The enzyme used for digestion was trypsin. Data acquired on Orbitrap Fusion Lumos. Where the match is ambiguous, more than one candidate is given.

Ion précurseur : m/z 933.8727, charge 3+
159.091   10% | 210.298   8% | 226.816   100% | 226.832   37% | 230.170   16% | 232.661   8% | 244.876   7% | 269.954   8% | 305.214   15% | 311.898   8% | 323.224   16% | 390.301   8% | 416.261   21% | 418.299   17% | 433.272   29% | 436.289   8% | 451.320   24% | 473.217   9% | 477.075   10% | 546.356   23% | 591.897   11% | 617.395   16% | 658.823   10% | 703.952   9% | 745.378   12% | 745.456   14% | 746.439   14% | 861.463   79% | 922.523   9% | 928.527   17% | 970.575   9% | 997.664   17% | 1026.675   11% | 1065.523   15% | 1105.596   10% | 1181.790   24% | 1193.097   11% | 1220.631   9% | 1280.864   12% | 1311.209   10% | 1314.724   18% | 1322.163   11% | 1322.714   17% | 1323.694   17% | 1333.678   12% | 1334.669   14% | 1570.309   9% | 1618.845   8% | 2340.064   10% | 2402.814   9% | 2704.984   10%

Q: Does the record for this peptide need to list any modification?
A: Yes, report a TMTpro tag on the N-terminus, a TMTpro tag on K15 and a TMTpro tag on K16.

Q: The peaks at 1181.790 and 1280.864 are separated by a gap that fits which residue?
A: The spacing comes out at 99.074. That corresponds to valine (V), residue mass 99.068.

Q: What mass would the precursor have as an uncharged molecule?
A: Subtract 1.00728 from the m/z and multiply the result by 3: 2798.596 Da.

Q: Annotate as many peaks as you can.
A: 159.091 immonium W, 305.214 cleaved tag, 433.272 b1, 451.320 y1, 473.217 int. PFNN, 546.356 b2, 617.395 b3, 746.439 b4, 861.463 b5, 997.664 y3, 1105.596 b7, 1181.790 y5, 1280.864 y6, 1333.678 b9, 1618.845 b11

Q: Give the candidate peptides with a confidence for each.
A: [+304.2071]-QLAEDPFNNWVALNK[+304.2071]K[+304.2071] - firm

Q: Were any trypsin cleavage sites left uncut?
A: Missed cleavage count: 1; located after K15.

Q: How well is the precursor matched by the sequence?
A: Theory gives m/z 933.8706; the error is then +2.2 ppm.